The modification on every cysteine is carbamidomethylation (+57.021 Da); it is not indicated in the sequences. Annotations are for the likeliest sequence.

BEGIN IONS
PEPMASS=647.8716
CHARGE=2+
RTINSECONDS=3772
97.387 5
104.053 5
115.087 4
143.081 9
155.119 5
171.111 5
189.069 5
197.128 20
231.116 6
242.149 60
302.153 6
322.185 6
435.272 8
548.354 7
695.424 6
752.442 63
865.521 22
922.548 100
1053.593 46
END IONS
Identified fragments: 922.548 [y(8)+]; 752.442 [y(6)+]; 242.149 [b(3)+]; 1053.593 [y(9)+]; 865.521 [y(7)+]; 143.081 [b(2)+]; 435.272 [y(3)+]; 548.354 [y(4)+]; 695.424 [y(5)+]; 231.116 [int VM]; 322.185 [y(2)+]; 302.153 [int AVM]; 171.111 [int AV]; 189.069 [int MG]; 104.053 [immonium M]; 115.087 [a(2)+]
Candidate peptides:
- AAVMGLGFLLFR	99%
Molecular formula: C62H99N15O13S
Neutral mass: 1293.729 Da
Order taken from the database: F11-R12

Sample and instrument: Salivary glands of four mature females per species dissected, sonicated in extraction buffer, centrifuged; reduced, alkylated, 2D Clean-Up Kit, in-solution trypsin digestion; nanoLC-ESI Q Exactive Plus, positive mode. Enzyme: trypsin. Analysis was carried out on Q Exactive Plus.